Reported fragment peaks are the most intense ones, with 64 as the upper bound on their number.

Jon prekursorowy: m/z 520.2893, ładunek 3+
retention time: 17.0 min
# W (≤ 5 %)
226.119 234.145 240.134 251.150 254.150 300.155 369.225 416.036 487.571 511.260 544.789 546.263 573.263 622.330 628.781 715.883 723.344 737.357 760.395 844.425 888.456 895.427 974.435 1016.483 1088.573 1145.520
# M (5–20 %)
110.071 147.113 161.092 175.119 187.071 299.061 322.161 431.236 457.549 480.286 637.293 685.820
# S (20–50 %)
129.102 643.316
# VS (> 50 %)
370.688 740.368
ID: KQTLSLQAQREEK - probable, 90%
Mods: none; Monoisotopic mass: 1557.8475 Da; Protein: WASH complex subunit 2C (WASHC2C, Q9Y4E1); Protein positions: 590-602; Protein's organism: Homo sapiens; Neutral mass: 1557.846 Da; Residues whose order the peaks leave open: Q2-L4, S5-L6, A8-E12
Fragment assignments: 147.113: y1, 760.395: y6, 888.456: y7, 1088.573: y9, 544.789: y9²⁺, 715.883: y12²⁺, 129.102: y1-H2O, 240.134: b2-NH3

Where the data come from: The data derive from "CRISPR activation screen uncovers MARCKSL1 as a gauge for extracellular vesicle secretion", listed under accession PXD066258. The material is from Homo sapiens. Proteins were digested with trypsin. Fragmentation type: HCD.